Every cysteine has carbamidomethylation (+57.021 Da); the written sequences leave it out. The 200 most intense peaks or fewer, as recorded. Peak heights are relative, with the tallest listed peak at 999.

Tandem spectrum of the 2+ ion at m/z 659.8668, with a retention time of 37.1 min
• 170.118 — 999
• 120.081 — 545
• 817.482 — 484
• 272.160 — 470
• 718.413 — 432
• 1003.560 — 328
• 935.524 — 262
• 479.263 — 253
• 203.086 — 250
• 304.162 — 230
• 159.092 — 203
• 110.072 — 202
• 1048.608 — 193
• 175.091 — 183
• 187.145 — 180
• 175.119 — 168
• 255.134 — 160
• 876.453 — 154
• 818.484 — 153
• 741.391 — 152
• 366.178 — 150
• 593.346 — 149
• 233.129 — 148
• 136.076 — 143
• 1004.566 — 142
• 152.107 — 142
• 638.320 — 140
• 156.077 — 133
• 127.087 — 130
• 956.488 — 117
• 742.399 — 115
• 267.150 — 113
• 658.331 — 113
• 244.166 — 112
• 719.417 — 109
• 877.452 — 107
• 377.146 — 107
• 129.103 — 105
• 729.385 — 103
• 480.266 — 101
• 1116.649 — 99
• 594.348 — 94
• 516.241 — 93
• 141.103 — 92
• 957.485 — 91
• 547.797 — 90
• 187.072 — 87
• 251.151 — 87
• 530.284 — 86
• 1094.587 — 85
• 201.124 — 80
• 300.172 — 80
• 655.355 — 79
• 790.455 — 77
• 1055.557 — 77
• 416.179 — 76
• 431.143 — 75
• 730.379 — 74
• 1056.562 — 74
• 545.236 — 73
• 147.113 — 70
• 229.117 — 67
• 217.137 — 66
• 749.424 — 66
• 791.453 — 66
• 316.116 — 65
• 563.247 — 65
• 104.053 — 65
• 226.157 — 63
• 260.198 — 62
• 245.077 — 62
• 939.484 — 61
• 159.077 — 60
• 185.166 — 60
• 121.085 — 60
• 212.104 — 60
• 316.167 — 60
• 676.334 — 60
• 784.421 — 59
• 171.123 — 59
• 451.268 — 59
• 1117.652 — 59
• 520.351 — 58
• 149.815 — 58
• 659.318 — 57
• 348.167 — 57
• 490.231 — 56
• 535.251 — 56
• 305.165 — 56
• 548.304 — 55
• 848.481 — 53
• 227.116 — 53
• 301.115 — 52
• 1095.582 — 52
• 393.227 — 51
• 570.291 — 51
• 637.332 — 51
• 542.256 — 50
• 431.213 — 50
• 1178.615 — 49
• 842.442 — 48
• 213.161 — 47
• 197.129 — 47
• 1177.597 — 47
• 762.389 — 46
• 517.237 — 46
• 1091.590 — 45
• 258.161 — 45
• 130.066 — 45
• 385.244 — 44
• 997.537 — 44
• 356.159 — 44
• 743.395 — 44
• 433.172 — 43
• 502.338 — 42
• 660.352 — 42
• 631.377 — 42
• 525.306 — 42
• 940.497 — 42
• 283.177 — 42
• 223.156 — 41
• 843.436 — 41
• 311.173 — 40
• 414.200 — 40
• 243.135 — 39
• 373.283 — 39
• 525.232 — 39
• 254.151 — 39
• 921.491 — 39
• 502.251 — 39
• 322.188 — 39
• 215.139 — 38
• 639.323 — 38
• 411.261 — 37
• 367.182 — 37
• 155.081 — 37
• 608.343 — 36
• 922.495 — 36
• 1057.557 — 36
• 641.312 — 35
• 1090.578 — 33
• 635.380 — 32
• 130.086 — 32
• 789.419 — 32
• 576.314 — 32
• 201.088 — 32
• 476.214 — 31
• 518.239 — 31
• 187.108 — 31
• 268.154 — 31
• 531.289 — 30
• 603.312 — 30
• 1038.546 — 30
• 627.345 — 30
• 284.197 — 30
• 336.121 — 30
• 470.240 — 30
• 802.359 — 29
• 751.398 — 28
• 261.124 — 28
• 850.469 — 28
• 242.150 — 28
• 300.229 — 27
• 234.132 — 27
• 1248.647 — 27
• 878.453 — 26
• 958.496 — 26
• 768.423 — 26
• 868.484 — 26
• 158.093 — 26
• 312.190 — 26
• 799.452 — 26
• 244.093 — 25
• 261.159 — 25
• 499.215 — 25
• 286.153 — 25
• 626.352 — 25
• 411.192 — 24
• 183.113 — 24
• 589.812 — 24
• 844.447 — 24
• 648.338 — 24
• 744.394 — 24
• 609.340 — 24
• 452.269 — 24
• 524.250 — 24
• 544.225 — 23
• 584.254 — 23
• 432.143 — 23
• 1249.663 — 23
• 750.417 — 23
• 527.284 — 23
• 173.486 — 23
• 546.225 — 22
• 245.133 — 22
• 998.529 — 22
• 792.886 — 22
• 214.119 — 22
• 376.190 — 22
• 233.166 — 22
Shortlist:
1) AMLWVSEK[hydroxyisobutyryl]LR [good]
Mods: hydroxyisobutyrylation on K8 | Molecular formula: C60H99N15O16S | Matched intensity: 19% | Backbone bonds with an ion: 7 of 9 | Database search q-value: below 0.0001 | From protein: ATP-dependent 6-phosphofructokinase, liver type (Pfkl, P12382) | Position in protein: 682-691 | Protein's organism: Mus musculus
Fragment annotation: y6 817.482, y5 718.413, y7 1003.560, b2 203.086, imm(W) 159.092, a2 175.091, y1 175.119, y6 isotope 818.484, y7 isotope 1004.566, y5 isotope 719.417, y8 1116.649, int MLWV 530.284, imm(M) 104.053, b3 316.167, y8 isotope 1117.652, int MLW 431.213, y3 502.338, y4 631.377, b4 502.251, int MLWV isotope 531.289, y1-NH3 158.093

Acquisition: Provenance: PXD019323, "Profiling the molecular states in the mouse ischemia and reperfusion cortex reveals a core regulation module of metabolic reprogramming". Source species: Mus musculus. Protease: trypsin. MS/MS on Q Exactive Plus, fragmentation by HCD.